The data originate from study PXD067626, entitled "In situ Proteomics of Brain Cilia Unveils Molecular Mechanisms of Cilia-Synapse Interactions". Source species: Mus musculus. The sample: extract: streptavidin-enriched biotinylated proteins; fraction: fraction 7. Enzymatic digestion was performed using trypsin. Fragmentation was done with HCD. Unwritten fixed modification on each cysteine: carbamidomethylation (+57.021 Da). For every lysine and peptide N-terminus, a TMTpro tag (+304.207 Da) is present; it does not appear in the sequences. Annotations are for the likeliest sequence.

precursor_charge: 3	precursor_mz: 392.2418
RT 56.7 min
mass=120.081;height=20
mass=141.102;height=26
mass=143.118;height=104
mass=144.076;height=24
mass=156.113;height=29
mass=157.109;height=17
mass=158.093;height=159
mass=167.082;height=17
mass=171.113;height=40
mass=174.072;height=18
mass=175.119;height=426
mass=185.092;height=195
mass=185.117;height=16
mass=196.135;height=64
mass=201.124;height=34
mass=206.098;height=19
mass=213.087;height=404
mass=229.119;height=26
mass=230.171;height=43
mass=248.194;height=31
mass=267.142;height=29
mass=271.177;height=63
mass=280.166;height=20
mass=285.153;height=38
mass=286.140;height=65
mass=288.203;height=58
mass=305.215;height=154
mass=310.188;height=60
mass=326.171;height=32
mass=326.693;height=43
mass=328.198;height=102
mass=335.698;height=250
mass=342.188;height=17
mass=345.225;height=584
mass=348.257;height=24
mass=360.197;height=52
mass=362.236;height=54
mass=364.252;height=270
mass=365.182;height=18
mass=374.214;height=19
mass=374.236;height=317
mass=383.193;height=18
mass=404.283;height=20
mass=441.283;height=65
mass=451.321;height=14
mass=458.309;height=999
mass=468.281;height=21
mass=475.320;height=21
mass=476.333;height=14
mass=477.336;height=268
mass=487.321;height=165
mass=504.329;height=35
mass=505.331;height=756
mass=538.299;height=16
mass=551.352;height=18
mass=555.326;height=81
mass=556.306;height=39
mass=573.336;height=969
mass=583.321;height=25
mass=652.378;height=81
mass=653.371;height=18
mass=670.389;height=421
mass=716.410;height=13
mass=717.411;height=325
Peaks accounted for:
y1 +R: 175.119
y2 +L: 288.203
y3 +G: 345.225
y4 +L: 458.309
y5 +D: 573.336
y6 +P: 670.389
y6++: 335.698
b2 +SL: 505.331
b4 +PD: 717.411
y1-H2O: 157.109
y1-NH3: 158.093
y2-NH3: 271.177
y3-NH3: 328.198
y4-NH3: 441.283
y5-H2O: 555.326
y5-NH3: 556.306
y6-H2O: 652.378
y6-H2O++: 326.693
b2-H2O: 487.321
a1: 364.252
a2: 477.336
int LG-CO: 143.118
int LG: 171.113
int PD-CO: 185.092
int DL-CO: 201.124
int PD: 213.087
int DL: 229.119
int DLG: 286.140
int LPD: 326.171
int PDLG: 383.193
cleaved tag: 305.215
Putative peptide: SLPDLGLR (very high, 99%)
PTMs: only the fixed ones
Calculated mass: 1173.7042 Da
Intensity explained: 86%
Backbone bonds with an ion: 6 of 7
Residues the ladder does not order: S1-L2